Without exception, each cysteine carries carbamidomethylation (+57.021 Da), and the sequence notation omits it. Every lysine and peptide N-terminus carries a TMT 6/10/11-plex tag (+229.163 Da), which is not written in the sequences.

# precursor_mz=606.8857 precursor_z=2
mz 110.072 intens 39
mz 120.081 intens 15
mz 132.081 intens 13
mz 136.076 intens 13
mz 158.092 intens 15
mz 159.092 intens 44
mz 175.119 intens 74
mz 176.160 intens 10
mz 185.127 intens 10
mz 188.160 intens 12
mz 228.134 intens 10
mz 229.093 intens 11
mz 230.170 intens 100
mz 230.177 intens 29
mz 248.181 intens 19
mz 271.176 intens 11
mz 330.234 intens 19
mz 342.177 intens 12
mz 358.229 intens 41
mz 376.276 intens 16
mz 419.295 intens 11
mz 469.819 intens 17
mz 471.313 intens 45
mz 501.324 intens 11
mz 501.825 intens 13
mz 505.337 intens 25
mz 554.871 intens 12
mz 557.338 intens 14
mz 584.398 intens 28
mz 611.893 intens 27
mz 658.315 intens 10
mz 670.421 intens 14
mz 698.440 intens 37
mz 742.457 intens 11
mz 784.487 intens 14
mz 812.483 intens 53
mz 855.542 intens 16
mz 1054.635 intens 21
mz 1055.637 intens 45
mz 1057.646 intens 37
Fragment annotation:
- y1 +R, 175.119
- y6, 742.457
- y7 +L, 855.542
- b1 +Q, 358.229
- b2 +L, 471.313
- b3 +L, 584.398
- b4 +N, 698.440
- b5 +N, 812.483
- y1-17, 158.092
- y2-17, 271.176
- a1, 330.234
- a5, 784.487
- internal LNN, 342.177
- tag ion, 230.170
Top candidate: QLLNNILR
How sure: high
Alternatives: none in contention
Modifications: only the fixed ones; Mass error: +1.3 ppm; Explained intensity: 49%; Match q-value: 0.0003; Protein: ATP-binding cassette sub-family C member 2 (ABCC2, Q92887); Protein's organism: Homo sapiens; Neutral mass: 1211.757 Da; Order taken from the database: none

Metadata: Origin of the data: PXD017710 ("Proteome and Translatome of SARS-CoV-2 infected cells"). Species: Homo sapiens. The enzyme used for digestion was trypsin. Acquisition details: instrument Q Exactive HF, fragmentation HCD.